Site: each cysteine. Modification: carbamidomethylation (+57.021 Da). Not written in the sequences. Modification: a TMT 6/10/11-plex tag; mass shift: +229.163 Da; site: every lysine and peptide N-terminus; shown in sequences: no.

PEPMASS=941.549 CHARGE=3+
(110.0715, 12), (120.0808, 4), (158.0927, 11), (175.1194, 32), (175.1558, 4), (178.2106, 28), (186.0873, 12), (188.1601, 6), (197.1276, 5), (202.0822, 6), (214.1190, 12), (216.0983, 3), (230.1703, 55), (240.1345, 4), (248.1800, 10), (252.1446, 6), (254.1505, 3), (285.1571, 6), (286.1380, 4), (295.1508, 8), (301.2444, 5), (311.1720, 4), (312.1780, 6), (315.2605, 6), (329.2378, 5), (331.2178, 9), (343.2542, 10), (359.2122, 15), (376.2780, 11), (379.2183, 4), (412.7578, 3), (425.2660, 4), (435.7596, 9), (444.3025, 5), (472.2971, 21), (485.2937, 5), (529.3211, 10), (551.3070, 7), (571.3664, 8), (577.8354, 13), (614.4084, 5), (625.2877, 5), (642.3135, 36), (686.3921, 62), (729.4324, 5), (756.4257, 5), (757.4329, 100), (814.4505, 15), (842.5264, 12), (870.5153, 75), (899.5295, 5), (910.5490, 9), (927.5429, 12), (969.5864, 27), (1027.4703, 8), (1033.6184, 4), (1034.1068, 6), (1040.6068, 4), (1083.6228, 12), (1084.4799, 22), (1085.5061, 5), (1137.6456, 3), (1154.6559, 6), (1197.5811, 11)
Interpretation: ELGIDGLIITNTTVSRPVGLQGALR (confidence 0.90)
PTMs: only the fixed ones | Monoisotopic mass: 2821.6228 Da | Intensity explained: 39% | Bond coverage: 10 of 24 | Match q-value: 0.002 | Protein's organism: Mus musculus | Order not fixed by the main ion series: I4-D5, I9-R16, P17-G19, L20-L24
Annotated peaks: y1-NH3 at 158.0927; y1 at 175.1194; whole tag at 230.1703; internal-PVG at 254.1505; internal-GID at 286.1380; a1 at 331.2178; b1 at 359.2122; a2 at 444.3025; b2 at 472.2971; b3 at 529.3211; a5 at 729.4324; b5 at 757.4329; b6 at 814.4505; y9 at 910.5490; b7 at 927.5429; y20++ at 1033.6184; b8 at 1040.6068; b19++ at 1083.6228

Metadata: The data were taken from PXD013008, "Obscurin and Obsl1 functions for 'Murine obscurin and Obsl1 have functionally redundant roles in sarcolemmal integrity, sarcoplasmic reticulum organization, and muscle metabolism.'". organism=Mus musculus. Sample conditions: run type: fraction series; material: soleus muscle. Enzyme used for proteolysis: trypsin. The spectra come from LTQ Orbitrap Elite, and fragmentation was by HCD.